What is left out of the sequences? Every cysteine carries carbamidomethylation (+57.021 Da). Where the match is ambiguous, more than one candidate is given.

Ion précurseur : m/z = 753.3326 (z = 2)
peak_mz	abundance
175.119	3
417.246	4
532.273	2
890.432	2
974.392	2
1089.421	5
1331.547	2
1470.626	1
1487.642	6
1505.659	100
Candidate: GGSGGGGGESRDDIER
Confidence in the match: fairly high
Molecular formula: C56H92N22O27
Calculated mass: 1504.6502 Da
Bonds covered: 4 of 15
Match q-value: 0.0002
From protein: Putative ammonia monooxygenase-associated protein (amoX, A0A060HKG4)
Location: 14-29
Species: Nitrososphaera viennensis
Observed mass: 1504.651 Da
Fragment assignments: y1+ (175.119), y3+ (417.246), y4+ (532.273), y7+ (890.432), b12+ (974.392), b13+ (1089.421), b15+ (1331.547), precursor+ (1505.659)

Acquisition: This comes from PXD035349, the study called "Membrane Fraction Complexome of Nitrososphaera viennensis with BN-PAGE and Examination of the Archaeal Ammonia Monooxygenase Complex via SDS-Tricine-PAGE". The material is from Nitrososphaera viennensis EN76. Sample details: strain: EN76; material: membrane fraction; medium: freshwater medium with ammonium chloride and pyruvate; setting: continuous bioreactor culture; extract: n-dodecyl-beta-D-maltoside solubilised membrane proteins, gel bands. Digestion was done with trypsin. Tandem mass spectra were obtained on Q Exactive HF. The peak lists were processed by MaxQuant, which moves fragments of known charge to their 1+ m/z.